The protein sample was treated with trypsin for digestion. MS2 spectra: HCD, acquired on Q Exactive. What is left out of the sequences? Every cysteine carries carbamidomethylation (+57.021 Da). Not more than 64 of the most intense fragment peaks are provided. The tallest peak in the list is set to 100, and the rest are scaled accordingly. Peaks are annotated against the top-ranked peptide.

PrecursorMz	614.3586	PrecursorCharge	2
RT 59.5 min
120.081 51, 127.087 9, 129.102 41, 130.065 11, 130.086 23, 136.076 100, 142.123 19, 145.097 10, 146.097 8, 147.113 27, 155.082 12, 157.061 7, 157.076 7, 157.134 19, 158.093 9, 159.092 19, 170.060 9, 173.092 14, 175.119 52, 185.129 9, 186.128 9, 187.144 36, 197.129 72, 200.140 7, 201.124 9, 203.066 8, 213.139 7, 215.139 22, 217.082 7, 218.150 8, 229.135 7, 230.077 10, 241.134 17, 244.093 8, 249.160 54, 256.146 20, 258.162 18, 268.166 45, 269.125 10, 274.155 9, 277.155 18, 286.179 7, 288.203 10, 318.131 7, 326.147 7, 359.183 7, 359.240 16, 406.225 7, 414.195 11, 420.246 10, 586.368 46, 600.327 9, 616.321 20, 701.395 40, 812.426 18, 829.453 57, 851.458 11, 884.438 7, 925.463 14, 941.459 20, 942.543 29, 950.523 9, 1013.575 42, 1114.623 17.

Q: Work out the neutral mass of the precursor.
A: By the relation M = (m/z − 1.00728) × 2, M is 1226.703 Da.

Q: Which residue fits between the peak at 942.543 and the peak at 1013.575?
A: Observed 71.032, residue mass 71.037, matched to alanine (A).

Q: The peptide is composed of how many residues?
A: Number of residues: 11.

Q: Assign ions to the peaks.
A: 175.119: y1 +R, 288.203: y2 +L, 359.240: y3 +A, 586.368: y5 +NI, 701.395: y6 +D, 829.453: y7 +Q, 942.543: y8 +L, 1013.575: y9 +A, 1114.623: y10 +T, 215.139: b2 +IT, 286.179: b3 +A, 158.093: y1-NH3, 812.426: y7-NH3, 406.225: y7-H2O²⁺, 197.129: b2-H2O, 268.166: b3-H2O, 851.458: b8-H2O, 187.144: a2, 145.097: internal TA-CO, 155.082: internal TA-H2O, 157.134: internal AL-CO, 173.092: internal TA, 185.129: internal AL, 230.077: internal DN, 244.093: internal QD, 414.195: internal DNIA

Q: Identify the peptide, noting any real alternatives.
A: ITALQDNIALR (prob. 99%)

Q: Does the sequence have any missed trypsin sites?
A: No missed cleavages.

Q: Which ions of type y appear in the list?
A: y1, y2, y3, y5, y6, y7, y8, y9 and y10.